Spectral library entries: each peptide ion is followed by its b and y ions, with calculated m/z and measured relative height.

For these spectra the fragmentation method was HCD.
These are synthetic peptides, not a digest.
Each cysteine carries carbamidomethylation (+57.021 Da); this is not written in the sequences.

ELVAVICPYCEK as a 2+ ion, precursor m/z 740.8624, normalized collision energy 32
147.113,54% [y(1)] 243.134,100% [b(2)] 276.155,14% [y(2)] 342.202,16% [b(3)] 413.239,17% [b(4)] 428.670,3% [y(6) 2+]
436.186,17% [y(3)] 512.308,9% [b(5)] 696.302,32% [y(5)] 856.333,11% [y(6)] 969.417,37% [y(7)] 1068.485,5% [y(8)]
1139.522,17% [y(9)] 1205.569,2% [b(10)]

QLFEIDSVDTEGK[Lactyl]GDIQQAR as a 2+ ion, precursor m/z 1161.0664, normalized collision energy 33
175.119,65% [y(1)] 242.150,39% [b(2)] 246.156,21% [y(2)] 374.215,20% [y(3)] 389.218,25% [b(3)] 502.273,44% [y(4)]
518.261,38% [b(4)] 615.357,53% [y(5)] 730.384,21% [y(6)] 787.406,51% [y(7)] 1044.543,100% [y(9)] 1173.586,42% [y(10)]
1274.634,53% [y(11)] 1389.661,97% [y(12)] 1488.729,26% [y(13)] 1575.761,48% [y(14)] 1690.788,73% [y(15)]

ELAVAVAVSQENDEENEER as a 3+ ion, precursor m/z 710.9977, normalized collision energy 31
175.119,100% [y(1)] 243.134,85% [b(2)] 304.162,16% [y(2)] 314.171,48% [b(3)] 413.239,32% [b(4)] 433.204,12% [y(3)]
484.277,44% [b(5)] 547.247,37% [y(4)] 583.345,27% [b(6)] 676.290,46% [y(5)] 739.305,4% [y(12) 2+] 753.451,4% [b(8)]
774.824,5% [y(13) 2+] 805.332,31% [y(6)] 840.483,3% [b(9)] 859.877,1% [y(15) 2+] 920.359,46% [y(7)] 1001.472,5% [y(18) 2+]
1034.402,30% [y(8)] 1163.445,18% [y(9)] 1291.503,3% [y(10)] 1378.535,7% [y(11)] 1477.604,1% [y(12)] 1548.641,6% [y(13)]
1584.739,2% [b(15)]

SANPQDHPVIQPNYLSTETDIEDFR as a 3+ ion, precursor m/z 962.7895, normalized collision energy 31
159.076,35% [b(2)] 175.119,46% [y(1)] 273.119,10% [b(3)] 322.187,100% [y(2)] 448.211,6% [y(7) 2+] 530.265,14% [b(10) 2+]
566.257,7% [y(4)] 594.294,23% [b(11) 2+] 679.341,26% [y(5)] 699.842,46% [b(13) 2+] 750.317,29% [b(7)] 781.373,15% [b(14) 2+]
794.368,9% [y(6)] 850.394,14% [y(14) 2+] 895.416,26% [y(7)] 914.423,5% [y(15) 2+] 931.955,8% [b(17) 2+] 946.438,15% [b(9)]
996.477,4% [b(18) 2+] 1024.458,33% [y(8)] 1059.522,29% [b(10)] 1104.514,4% [b(20) 2+] 1125.506,34% [y(9)] 1187.580,82% [b(11)]
1212.538,67% [y(10)] 1307.625,14% [y(22) 2+] 1325.622,8% [y(11)] 1356.625,3% [b(24) 2+] 1398.676,63% [b(13)] 1488.685,6% [y(12)]
1602.728,2% [y(13)] 1699.781,17% [y(14)]

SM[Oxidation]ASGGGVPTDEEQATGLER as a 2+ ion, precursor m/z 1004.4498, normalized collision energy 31
175.119,12% [y(1)] 235.075,10% [b(2)] 304.162,5% [y(2)] 306.112,10% [b(3)] 393.144,6% [b(4)] 417.246,1% [y(3)]
450.165,2% [b(5)] 474.267,6% [y(4)] 507.187,2% [b(6)] 564.208,9% [b(7)] 575.315,10% [y(5)] 646.352,6% [y(6)]
663.277,18% [b(8)] 673.315,8% [y(12) 2+] 774.410,5% [y(7)] 861.377,1% [b(10)] 887.416,3% [y(18) 2+] 903.453,4% [y(8)]
1032.496,5% [y(9)] 1147.523,3% [y(10)] 1345.623,100% [y(12)] 1433.585,1% [b(15)] 1444.691,3% [y(13)] 1501.713,4% [y(14)]
1534.633,1% [b(16)] 1558.734,4% [y(15)] 1615.756,5% [y(16)] 1702.788,1% [y(17)] 1773.825,1% [y(18)]

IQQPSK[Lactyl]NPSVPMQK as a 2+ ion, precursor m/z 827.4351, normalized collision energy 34
147.113,12% [y(1)] 242.150,47% [b(2)] 275.171,11% [y(2)] 370.208,8% [b(3)] 406.212,4% [y(3)] 503.265,100% [y(4)]
602.333,4% [y(5)] 642.834,4% [y(11) 2+] 689.365,4% [y(6)] 754.409,4% [b(6)] 786.418,32% [y(7)] 900.461,7% [y(8)]
1187.609,4% [y(10)] 1284.662,32% [y(11)]